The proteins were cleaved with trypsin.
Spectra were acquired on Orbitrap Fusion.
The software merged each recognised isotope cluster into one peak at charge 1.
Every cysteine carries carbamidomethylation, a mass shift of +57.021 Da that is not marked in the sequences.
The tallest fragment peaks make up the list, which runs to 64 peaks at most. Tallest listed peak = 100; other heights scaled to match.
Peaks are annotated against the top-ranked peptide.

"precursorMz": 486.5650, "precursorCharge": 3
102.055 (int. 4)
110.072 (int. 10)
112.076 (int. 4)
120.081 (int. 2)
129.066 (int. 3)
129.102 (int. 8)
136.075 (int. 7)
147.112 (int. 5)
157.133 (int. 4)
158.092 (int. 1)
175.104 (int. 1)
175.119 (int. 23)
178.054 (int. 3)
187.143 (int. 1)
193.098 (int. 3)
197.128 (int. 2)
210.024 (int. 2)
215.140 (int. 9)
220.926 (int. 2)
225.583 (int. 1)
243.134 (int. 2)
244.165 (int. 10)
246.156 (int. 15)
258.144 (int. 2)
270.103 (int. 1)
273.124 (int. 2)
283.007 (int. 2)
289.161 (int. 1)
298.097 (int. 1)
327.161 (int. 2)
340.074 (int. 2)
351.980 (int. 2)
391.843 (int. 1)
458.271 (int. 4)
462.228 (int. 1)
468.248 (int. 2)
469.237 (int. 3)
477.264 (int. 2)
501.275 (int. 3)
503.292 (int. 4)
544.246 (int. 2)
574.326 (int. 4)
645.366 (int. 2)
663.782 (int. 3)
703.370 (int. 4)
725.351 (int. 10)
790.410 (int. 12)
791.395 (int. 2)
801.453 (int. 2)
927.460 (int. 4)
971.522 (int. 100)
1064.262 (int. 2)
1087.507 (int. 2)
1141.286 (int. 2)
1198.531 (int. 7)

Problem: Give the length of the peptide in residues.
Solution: Peptide length = 12 residues.

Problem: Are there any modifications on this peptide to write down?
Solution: None to report.

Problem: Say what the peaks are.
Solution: 175.119 y1, 503.292 y4, 574.326 y5, 703.370 y6, 790.410 y7, 927.460 y8, 1087.507 y9, 544.246 y9++, 243.134 b2, 158.092 y1-NH3, 1198.531 y10-NH3, 215.140 a2, 102.055 E immonium, 110.072 H immonium

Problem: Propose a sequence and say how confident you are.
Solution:
#1 LEQCHSEASLQR, probability 0.99